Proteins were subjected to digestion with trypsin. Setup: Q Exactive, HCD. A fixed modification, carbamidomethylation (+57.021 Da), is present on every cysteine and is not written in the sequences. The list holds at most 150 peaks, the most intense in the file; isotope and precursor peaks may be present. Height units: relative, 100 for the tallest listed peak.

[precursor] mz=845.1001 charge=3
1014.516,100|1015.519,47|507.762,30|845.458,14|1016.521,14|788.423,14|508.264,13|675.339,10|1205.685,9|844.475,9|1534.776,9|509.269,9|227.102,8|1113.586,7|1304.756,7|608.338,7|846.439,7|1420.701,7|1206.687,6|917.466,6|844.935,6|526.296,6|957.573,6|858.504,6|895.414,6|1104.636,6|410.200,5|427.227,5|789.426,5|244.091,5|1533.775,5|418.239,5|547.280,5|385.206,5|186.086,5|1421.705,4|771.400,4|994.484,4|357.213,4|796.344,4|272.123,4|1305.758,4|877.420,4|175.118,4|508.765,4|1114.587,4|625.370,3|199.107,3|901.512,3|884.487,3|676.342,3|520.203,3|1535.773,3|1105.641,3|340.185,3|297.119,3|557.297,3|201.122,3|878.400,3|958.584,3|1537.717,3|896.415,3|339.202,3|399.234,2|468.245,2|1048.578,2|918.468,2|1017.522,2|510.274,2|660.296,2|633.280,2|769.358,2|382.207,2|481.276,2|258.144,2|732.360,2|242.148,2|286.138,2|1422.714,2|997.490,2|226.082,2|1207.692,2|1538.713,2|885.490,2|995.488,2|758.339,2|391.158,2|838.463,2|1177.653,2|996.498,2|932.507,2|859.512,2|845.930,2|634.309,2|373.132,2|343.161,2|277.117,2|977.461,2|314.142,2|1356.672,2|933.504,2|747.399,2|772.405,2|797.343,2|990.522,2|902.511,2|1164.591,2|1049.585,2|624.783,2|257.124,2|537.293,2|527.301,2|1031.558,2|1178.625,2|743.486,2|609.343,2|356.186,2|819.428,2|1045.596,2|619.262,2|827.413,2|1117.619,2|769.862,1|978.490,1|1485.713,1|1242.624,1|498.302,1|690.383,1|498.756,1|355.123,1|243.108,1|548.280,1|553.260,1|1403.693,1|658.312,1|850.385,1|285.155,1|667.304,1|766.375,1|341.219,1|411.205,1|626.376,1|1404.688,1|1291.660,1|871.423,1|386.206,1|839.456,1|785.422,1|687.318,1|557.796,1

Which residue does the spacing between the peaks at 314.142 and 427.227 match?
The residue matching the gap of 113.085 is leucine or isoleucine (L/I), residue mass 113.084.

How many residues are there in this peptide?
A total of 23 residues.

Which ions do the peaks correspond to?
175.118 y1 +R, 418.239 y4 +GSV, 547.280 y5 +E, 675.339 y6 +Q, 917.466 y8 +EI, 1014.516 y9 +P, 507.762 y9^2, 1113.586 y10 +V, 557.297 y10^2, 1242.624 y11 +E, 1356.672 y12 +N, 1485.713 y13 +E, 186.086 b2 +AN, 257.124 b3 +A, 314.142 b4 +G, 427.227 b5 +L, 526.296 b6 +V, 625.370 b7 +V, 788.423 b8 +Y, 901.512 b9 +L, 1048.578 b10 +F, 1291.660 b12 +EN, 1420.701 b13 +E, 658.312 y6-17, 997.490 y9-17, 498.756 y9-18^2, 297.119 b4-17, 410.200 b5-17, 608.338 b7-17, 771.400 b8-17, 884.487 b9-17, 1031.558 b10-17, 399.234 a5, 498.302 a6, 199.107 PE-28 internal, 226.082 EN-18 internal, 227.102 PE internal, 242.148 IQ internal, 243.108 NAG internal, 244.091 EN internal, 277.117 FE internal, 340.185 PEI internal, 341.219 AGLV internal, 343.161 NEV internal, 355.123 ENE-18 internal, 373.132 ENE internal, 391.158 FEN internal, 468.245 PEIQ internal, 520.203 FENE internal, 553.260 YLFE internal, 411.205 b5-17 iso1, 508.264 y9^2 iso1, 508.765 y9^2 iso2, 527.301 b6 iso1, 548.280 y5 iso1, 557.796 y10^2 iso1, 609.343 b7-17 iso1, 626.376 b7 iso1, 676.342 y6 iso1, 772.405 b8-17 iso1, 789.426 b8 iso1, 885.490 b9-17 iso1, 902.511 b9 iso1, 918.468 y8 iso1, 1015.519 y9 iso1, 1016.521 y9 iso2, 1017.522 y9 iso3, 1049.585 b10 iso1, 1114.587 y10 iso1, 1421.705 b13 iso1, 1422.714 b13 iso2

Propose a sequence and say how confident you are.
ANAGLVVYLFENEVPEIQEGSVR (0.99)

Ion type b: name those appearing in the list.
b2, b3, b4, b5, b6, b7, b8, b9, b10, b12 and b13.

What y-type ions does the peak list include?
y1, y4, y5, y6, y8, y9, y10, y11, y12 and y13.